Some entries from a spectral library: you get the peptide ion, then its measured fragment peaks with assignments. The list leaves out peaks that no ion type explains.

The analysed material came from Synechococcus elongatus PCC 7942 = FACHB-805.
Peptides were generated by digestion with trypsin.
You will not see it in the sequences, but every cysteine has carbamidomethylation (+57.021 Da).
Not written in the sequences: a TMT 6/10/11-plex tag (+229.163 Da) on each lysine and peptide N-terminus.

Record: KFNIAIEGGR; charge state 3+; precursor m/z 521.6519
112.087[14%] [imm. R-NH3]
120.081[9%] [imm. F]
158.093[39%] [y1-NH3]
175.119[100%] [y1]
230.170[80%] [cleaved tag]
272.136[11%] [y3-NH3]
289.162[27%] [y3]
294.218[9%] [b1++]
418.204[9%] [y4]
424.774[39%] [b3++]
481.315[21%] [b4++]
516.835[28%] [b5++]
531.291[8%] [y5]
602.326[18%] [y6]
976.524[11%] [y9]
Confidence: almost certain

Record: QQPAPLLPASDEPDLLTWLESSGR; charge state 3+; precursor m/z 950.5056
175.119[43%] [y1]
230.170[100%] [cleaved tag]
256.129[18%] [internal-PAS]
282.181[25%] [internal-APL]
326.171[27%] [internal-PDL]
358.229[31%] [b1]
371.156[33%] [internal-PASD]
406.205[30%] [y4]
486.288[95%] [b2]
500.199[29%] [internal-PASDE]
535.247[17%] [y5]
626.383[19%] [a4]
648.332[22%] [y6]
654.377[95%] [b4]
834.409[25%] [y7]
836.519[28%] [a6]
864.514[79%] [b6]
935.458[45%] [y8]
977.598[75%] [b7]
1048.542[19%] [y9]
1161.628[19%] [y10]
1162.630[19%] [y10 M+1]
1373.707[50%] [y12]
1374.710[65%] [y12 M+1]
Confidence: almost certain

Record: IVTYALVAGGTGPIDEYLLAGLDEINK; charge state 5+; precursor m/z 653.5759
136.076[46%] [imm. Y]
143.118[12%] [internal-VA-CO]
157.134[5%] [internal-AL-CO]
171.113[7%] [internal-VA]
185.128[5%] [internal-AL]
201.123[5%] [internal-VT]
217.082[5%] [internal-DE-CO]
228.134[5%] [internal-IN]
229.118[8%] [internal-ID]
230.170[33%] [cleaved tag]
242.150[10%] [internal-LAG]
245.077[19%] [internal-DE]
286.140[9%] [internal-GLD]
326.171[8%] [internal-PID]
343.254[11%] [b1]
357.177[8%] [internal-EIN]
376.276[36%] [y1]
383.193[6%] [internal-GPID]
442.323[9%] [b2]
455.213[5%] [internal-PIDE]
473.292[10%] [y2-NH3]
490.319[98%] [y2]
525.361[6%] [b3-H2O]
543.370[17%] [b3]
603.403[28%] [y3]
688.422[6%] [b4-H2O]
706.434[33%] [b4]
732.445[12%] [y4]
777.471[100%] [b5]
847.473[19%] [y5]
890.555[66%] [b6]
989.624[12%] [b7]
1017.579[8%] [y7]
1060.663[6%] [b8]
1088.618[5%] [y8]
Confidence: highly likely